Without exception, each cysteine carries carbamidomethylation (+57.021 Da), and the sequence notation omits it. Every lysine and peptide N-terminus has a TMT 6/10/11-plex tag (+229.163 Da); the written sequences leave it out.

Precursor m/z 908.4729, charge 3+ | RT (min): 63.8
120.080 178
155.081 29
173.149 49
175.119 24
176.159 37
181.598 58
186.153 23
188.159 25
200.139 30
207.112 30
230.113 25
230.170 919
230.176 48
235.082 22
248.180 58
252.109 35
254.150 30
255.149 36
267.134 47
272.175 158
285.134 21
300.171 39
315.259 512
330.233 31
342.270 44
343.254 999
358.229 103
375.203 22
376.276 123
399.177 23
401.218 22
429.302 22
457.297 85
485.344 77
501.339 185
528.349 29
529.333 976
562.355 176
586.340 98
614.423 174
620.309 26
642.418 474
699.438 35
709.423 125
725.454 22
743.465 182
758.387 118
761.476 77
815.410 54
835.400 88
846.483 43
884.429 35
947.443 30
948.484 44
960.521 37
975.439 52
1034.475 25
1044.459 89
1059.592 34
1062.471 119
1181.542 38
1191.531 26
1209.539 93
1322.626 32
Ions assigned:
- 120.080: F immonium
- 230.170: cleaved tag
- 330.233: a_1
- 358.229: b_1
- 376.276: y_1
- 399.177: NHF internal
- 429.302: a_2
- 457.297: b_2
- 562.355: y_2
- 586.340: b_3
- 709.423: y_3
- 758.387: b_5
- 815.410: b_6
- 846.483: y_4
- 947.443: a_7
- 960.521: y_5
- 975.439: b_7
- 1034.475: a_8
- 1044.459: b_8-H2O
- 1059.592: y_6
- 1062.471: b_8
- 1181.542: a_9
- 1191.531: b_9-H2O
- 1209.539: b_9
- 1322.626: b_10
Interpretation: QVEGDGCSFITQLVNHFWK (confident)
Modifications: only the fixed ones; Calculated monoisotopic mass: 2722.3943 Da; Precursor error: +0.9 ppm; Bond coverage: 15 of 18; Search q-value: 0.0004; Taxon: Rattus norvegicus; Residues the ladder does not order: G4-D5, T11-L13

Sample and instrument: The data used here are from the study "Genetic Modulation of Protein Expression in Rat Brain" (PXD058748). Taxonomy: Rattus norvegicus. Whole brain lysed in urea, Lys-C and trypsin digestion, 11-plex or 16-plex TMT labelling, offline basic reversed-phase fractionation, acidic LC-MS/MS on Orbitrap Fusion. The sample: material: whole brain. The protease used was trypsin. Instrument: Orbitrap Fusion; fragmentation: HCD.